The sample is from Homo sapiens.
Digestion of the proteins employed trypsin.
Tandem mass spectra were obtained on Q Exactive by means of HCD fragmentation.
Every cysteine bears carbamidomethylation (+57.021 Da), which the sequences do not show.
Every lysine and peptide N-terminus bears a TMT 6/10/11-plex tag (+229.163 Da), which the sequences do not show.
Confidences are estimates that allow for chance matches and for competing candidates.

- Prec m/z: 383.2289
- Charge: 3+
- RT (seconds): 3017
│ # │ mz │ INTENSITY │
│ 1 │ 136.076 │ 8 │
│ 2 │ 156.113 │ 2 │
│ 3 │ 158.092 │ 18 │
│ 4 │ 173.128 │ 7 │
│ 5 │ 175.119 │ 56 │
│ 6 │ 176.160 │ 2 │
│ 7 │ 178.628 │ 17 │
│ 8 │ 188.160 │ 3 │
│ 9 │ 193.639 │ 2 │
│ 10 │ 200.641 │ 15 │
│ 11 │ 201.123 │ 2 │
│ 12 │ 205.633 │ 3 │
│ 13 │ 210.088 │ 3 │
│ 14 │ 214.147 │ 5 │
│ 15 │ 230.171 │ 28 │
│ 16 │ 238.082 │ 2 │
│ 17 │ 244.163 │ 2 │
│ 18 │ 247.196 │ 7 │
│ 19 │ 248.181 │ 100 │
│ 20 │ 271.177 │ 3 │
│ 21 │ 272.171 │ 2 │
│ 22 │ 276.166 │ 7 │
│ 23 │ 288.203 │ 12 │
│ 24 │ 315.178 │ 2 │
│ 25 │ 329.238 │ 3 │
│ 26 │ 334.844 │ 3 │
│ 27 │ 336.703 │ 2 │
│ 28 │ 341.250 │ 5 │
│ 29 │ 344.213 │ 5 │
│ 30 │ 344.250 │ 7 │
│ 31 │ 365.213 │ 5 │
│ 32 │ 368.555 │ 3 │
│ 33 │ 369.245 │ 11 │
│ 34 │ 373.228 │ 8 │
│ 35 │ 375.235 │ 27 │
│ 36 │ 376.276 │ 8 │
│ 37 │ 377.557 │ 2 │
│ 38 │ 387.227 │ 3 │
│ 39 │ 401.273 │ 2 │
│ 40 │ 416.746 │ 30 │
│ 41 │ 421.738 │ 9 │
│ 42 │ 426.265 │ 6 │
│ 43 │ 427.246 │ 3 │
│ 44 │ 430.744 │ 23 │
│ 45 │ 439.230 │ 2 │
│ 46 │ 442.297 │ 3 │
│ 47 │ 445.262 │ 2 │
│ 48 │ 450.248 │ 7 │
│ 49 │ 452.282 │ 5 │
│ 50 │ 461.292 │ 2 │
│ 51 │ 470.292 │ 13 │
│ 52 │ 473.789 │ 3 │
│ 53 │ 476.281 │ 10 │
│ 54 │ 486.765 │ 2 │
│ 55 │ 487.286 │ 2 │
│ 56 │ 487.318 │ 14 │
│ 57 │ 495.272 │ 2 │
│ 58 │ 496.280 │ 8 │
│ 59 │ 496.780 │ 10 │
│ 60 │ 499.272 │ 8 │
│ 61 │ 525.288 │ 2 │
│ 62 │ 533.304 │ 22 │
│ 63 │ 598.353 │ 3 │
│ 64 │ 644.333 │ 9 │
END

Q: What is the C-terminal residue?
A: The residue is arginine (R).

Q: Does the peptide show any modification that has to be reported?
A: No reportable modification.

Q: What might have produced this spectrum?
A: RTQGTSLR, firm

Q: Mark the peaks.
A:
mz,ion
158.092,y1-NH3+
175.119,y1+
193.639,b1++
230.171,tag ion
244.163,b2++
271.177,y2-NH3+
288.203,y2+
336.703,b4++
375.235,y3+
377.557,precursor-NH3+++
387.227,b5++
421.738,b6-H2O++
430.744,b6++
470.292,b2-NH3+
476.281,y4+
487.286,b7++
487.318,b2+
533.304,y5+
598.353,b3-NH3+
644.333,y6-NH3+

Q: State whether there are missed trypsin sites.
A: The missed-cleavage count is 1, with no cut after R1.

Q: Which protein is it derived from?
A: Mitogen-activated protein kinase kinase kinase 2 (MAP3K2, Q9Y2U5), residues 289 to 296.